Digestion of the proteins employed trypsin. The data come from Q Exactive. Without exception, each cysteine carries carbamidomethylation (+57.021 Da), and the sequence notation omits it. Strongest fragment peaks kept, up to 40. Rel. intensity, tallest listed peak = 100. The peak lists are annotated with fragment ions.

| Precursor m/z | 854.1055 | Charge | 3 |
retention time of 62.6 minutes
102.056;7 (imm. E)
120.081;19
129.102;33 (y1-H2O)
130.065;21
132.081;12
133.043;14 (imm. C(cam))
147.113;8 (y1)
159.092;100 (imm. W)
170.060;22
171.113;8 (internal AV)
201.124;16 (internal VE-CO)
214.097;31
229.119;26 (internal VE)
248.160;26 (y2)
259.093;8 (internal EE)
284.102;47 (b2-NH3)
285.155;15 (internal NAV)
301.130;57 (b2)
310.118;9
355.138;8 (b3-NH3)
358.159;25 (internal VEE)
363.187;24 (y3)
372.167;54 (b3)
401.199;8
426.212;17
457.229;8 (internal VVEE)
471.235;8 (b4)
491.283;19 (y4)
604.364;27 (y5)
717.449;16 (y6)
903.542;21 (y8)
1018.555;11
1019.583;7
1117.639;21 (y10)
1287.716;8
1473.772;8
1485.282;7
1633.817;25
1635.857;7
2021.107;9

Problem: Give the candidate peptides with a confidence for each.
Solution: WNAVVEEVCGEGLVDSVILKDTK
Probability correct: 0.99

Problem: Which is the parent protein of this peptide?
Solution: Thioredoxin reductase (trxB, S6A3N3, Treponema pedis), residues 202 to 224.